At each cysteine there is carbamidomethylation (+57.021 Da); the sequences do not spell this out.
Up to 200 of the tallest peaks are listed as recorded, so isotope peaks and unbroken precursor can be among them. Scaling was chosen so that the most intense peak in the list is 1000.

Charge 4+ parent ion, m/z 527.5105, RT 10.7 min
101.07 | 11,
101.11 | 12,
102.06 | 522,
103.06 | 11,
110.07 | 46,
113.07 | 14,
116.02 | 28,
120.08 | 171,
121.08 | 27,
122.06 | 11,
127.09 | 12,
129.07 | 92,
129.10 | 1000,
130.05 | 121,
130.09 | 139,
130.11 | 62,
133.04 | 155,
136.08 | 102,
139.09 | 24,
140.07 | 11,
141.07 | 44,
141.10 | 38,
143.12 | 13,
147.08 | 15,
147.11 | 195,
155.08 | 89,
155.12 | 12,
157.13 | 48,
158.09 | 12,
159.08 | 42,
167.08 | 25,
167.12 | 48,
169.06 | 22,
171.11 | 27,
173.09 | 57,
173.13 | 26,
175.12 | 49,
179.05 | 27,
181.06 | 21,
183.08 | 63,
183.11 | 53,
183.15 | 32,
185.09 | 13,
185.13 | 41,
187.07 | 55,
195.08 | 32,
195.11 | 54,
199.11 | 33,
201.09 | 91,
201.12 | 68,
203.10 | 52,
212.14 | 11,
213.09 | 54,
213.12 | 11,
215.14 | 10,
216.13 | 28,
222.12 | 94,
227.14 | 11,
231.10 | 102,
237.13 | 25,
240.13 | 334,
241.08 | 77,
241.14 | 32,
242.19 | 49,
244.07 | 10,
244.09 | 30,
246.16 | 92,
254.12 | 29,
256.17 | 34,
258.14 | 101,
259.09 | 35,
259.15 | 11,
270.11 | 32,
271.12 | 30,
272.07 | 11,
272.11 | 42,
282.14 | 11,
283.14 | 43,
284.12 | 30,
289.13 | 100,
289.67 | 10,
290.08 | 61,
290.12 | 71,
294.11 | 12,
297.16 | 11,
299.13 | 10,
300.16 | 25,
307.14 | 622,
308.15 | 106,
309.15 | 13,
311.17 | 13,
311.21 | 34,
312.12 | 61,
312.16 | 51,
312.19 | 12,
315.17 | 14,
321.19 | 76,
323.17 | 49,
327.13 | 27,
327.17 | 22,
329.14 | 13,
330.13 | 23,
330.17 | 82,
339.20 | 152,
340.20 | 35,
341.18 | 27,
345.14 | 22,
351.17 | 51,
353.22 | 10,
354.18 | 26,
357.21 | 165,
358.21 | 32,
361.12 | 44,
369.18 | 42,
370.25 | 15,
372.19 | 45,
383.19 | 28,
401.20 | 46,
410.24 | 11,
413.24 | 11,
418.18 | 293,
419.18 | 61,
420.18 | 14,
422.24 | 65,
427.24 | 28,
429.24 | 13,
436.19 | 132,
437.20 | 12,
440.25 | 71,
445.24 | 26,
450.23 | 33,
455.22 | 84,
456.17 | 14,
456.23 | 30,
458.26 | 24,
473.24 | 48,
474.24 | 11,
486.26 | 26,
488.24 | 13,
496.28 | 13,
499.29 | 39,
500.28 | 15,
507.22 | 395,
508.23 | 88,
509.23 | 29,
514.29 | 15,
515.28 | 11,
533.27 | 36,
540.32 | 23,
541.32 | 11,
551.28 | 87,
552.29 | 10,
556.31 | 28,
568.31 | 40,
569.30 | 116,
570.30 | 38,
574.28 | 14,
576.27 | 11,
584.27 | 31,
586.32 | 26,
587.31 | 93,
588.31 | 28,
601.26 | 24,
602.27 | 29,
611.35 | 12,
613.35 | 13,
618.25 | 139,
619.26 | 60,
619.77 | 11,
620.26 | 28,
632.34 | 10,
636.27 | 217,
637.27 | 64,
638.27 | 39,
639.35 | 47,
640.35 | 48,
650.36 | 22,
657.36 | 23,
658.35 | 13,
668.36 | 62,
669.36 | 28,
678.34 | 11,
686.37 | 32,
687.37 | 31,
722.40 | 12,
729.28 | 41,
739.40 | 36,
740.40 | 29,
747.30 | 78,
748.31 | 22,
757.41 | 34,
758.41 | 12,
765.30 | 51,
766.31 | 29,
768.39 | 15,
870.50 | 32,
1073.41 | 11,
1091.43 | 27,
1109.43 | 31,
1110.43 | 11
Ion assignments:
m/z 101.11: imm K
m/z 102.06: a1
m/z 103.06: a1 isotope
m/z 129.10: y1-H2O
m/z 130.09: y1-NH3
m/z 130.11: y1-H2O isotope
m/z 133.04: imm C(cam)
m/z 141.07: internal-GT-H2O
m/z 143.12: internal-VA-CO
m/z 147.11: y1
m/z 157.13: internal-AL-CO
m/z 159.08: internal-GT
m/z 169.06: internal-GE-H2O
m/z 171.11: internal-VA
m/z 173.09: internal-EA-CO
m/z 173.13: internal-VT-CO
m/z 183.08: internal-EA-H2O
m/z 183.11: internal-VT-H2O
m/z 185.13: internal-AL
m/z 187.07: internal-GE
m/z 201.09: internal-EA
m/z 201.12: internal-VT
m/z 203.10: internal-TE-CO
m/z 213.09: internal-TE-H2O
m/z 231.10: internal-TE
m/z 240.13: b2-H2O
m/z 241.08: internal-EE-H2O
m/z 241.14: b2-H2O isotope
m/z 242.19: internal-LK
m/z 244.09: internal-GEG
m/z 254.12: y4²⁺
m/z 258.14: b2
m/z 259.09: internal-EE
m/z 259.15: b2 isotope
m/z 272.07: internal-EC-H2O
m/z 282.14: internal-EVA-H2O
m/z 289.13: y2-H2O
m/z 290.08: internal-EC
m/z 290.12: y2-NH3
m/z 297.16: internal-KGE-H2O
m/z 300.16: internal-EVA
m/z 307.14: y2
m/z 308.15: y2 isotope
m/z 309.15: y2 2nd isotope
m/z 312.12: internal-EEA-H2O
m/z 312.16: internal-VTE-H2O
m/z 315.17: internal-KGE
m/z 330.13: internal-EEA
m/z 330.17: internal-VTE
m/z 339.20: b3-H2O
m/z 340.20: b3-H2O isotope
m/z 345.14: internal-GEGT
m/z 357.21: b3
m/z 358.21: b3 isotope
m/z 361.12: internal-AEC
m/z 370.25: internal-ALKG
m/z 372.19: internal-KGEG
m/z 401.20: internal-TEVA
m/z 413.24: internal-EVAL
m/z 418.18: y3-H2O
m/z 419.18: y3-H2O isotope
m/z 420.18: y3-H2O 2nd isotope
m/z 427.24: b8-NH3²⁺
m/z 429.24: internal-VTEV
m/z 436.19: y3
m/z 440.25: b4-H2O
m/z 458.26: b4
m/z 507.22: y4
m/z 508.23: y4 isotope
m/z 509.23: y4 2nd isotope
m/z 569.30: b5-H2O
m/z 570.30: b5-H2O isotope
m/z 587.31: b5
m/z 588.31: b5 isotope
m/z 618.25: y5-H2O
m/z 619.26: y5-H2O isotope
m/z 620.26: y5-H2O 2nd isotope
m/z 636.27: y5
m/z 637.27: y5 isotope
m/z 638.27: y5 2nd isotope
m/z 668.36: b6-H2O
m/z 669.36: b6-H2O isotope
m/z 686.37: b6
m/z 739.40: b7-H2O
m/z 740.40: b7-H2O isotope
m/z 747.30: y6-H2O
m/z 757.41: b7
m/z 758.41: b7 isotope
m/z 870.50: b8
m/z 1091.43: y10-H2O
m/z 1109.43: y10
m/z 1110.43: y10 isotope
Assignment: EKVTEVALKGEGTEEAECK
Estimated confidence: 0.99
Modified residues: only the fixed ones; Calculated monoisotopic mass: 2106.0151 Da; Precursor mass error: -1.0 ppm; Cleavages seen: 13 of 18; Source protein: A-kinase anchor protein 12 (AKAP12, Q02952); Taxon: Homo sapiens; Precursor neutral mass: 2106.013 Da

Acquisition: Source species: Homo sapiens. Sample conditions: strain: HUVEC (primary human umbilical vein endothelial cells); material: endothelial cells; treatment: interleukin 1-beta; extract: cytoplasmic fraction; method: Q Exactive, data-dependent acquisition, label-free. Proteolysis: trypsin. The experiment used HCD for fragmentation.